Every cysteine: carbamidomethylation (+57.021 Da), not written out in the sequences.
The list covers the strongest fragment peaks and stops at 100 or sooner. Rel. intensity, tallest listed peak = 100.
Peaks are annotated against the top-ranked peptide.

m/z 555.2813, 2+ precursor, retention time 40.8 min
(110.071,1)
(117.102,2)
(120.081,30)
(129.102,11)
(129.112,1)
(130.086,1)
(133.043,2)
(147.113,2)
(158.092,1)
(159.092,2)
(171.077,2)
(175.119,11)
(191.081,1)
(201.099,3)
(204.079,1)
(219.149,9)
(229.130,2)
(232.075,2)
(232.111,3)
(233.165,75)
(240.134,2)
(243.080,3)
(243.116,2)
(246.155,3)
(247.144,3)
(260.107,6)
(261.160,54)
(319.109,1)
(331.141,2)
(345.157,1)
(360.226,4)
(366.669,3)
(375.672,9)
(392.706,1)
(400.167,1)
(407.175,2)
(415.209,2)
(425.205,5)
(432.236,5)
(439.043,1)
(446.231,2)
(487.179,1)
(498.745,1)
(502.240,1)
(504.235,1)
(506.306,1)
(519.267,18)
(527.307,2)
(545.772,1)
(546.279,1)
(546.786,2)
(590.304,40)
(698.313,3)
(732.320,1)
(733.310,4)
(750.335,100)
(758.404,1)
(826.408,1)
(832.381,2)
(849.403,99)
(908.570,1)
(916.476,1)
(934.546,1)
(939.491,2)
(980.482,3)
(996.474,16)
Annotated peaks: 120.081 immonium F | 129.112 immonium R | 133.043 immonium C(cam) | 158.092 y1-NH3 | 159.092 immonium W | 175.119 y1 | 204.079 int CA-CO | 219.149 int FV-CO | 229.130 y2-NH3 | 232.075 int CA | 232.111 int VC-CO | 233.165 a2 | 246.155 y2 | 247.144 int FV | 260.107 int VC | 261.160 b2 | 319.109 int CAS | 331.141 int VCA | 345.157 int ASW | 360.226 b3 | 366.669 y6-H2O^2 | 375.672 y6^2 | 407.175 int FVC | 415.209 y3-NH3 | 425.205 y7^2 | 432.236 y3 | 519.267 y4 | 546.279 precursor-H2O^2 | 546.786 precursor-H2O^2+i | 590.304 y5 | 732.320 y6-H2O | 733.310 y6-NH3 | 750.335 y6 | 832.381 y7-NH3 | 849.403 y7 | 996.474 y8
Call: LFVCASWAR
Confidence: confident, 99%
Modifications: only the fixed ones | Calculated monoisotopic mass: 1108.5488 Da | Precursor mass error: -0.7 ppm | Intensity explained: 90% | Cleavages seen: 8 of 8 | Observed mass: 1108.548 Da

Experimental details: Sample details: run type: standard. Method used for fragmentation: HCD. No biological sample was used; the peptides were synthesised.